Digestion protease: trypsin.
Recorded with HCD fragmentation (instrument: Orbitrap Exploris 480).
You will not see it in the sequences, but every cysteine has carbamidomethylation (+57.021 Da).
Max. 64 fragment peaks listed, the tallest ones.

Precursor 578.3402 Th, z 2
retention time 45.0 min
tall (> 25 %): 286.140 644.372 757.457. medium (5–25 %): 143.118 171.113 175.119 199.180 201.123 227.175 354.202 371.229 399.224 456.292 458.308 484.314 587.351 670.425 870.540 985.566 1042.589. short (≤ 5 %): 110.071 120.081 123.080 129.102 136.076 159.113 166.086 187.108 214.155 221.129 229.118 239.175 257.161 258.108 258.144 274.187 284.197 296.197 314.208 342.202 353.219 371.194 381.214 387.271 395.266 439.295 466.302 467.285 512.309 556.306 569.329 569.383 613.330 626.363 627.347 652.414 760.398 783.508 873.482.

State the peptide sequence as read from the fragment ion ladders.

The neutral mass is 1154.666 Da for the 2+ precursor at m/z 578.3402.

y series from the C-terminal end, starting value H2O + H+ (19.018):
y1 175.119: +156.101 = R
y2 274.187: +99.068 = V
y3 387.271: +113.084 = L/I
y4 458.308: +71.037 = A
y5 587.351: +129.043 = E
y6 644.372: +57.021 = G
y7 757.457: +113.085 = L/I
y8 870.540: +113.083 = L/I
y9 985.566: +115.026 = D
y10 1042.589: +57.023 = G
Delta mass, final y ion to intact peptide (MH+): 113.08 = L/I

Stepping through the b ions from the N-terminus, beginning from a proton (1.007):
b2 171.113: +170.106 = maybe A + V, or G + L/I; order not shown
b3 286.140: +115.027 = D
b4 399.224: +113.084 = L/I
b5 512.309: +113.085 = L/I
b6 569.329: +57.020 = G

This spectrum was matched to LGDLLGEALVR, which has a computed mass of 1154.666 Da. Caveat: nothing in these steps tells L from I.

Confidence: confident
Fragment assignments: y6 at 644.372 | b3 at 286.140 | y7 at 757.457 | a4 at 371.229 | y10 at 1042.589 | b4 at 399.224 | y9 at 985.566 | y8 at 870.540 | y4 at 458.308 | b2 at 171.113 | a2 at 143.118 | y1 at 175.119 | y5 at 587.351 | internal LL-CO at 199.180 | internal LL at 227.175 | a5 at 484.314 | internal DL-CO at 201.123 | internal DL at 229.118 | internal LLG at 284.197 | b5 at 512.309 | y3 at 387.271 | y2 at 274.187 | b6 at 569.329 | a3 at 258.144 | internal LGEA at 371.194 | internal DLL at 342.202 | internal GEA at 258.108 | y6-H2O at 626.363 | y2-NH3 at 257.161 | b4-H2O at 381.214 | y6-NH3 at 627.347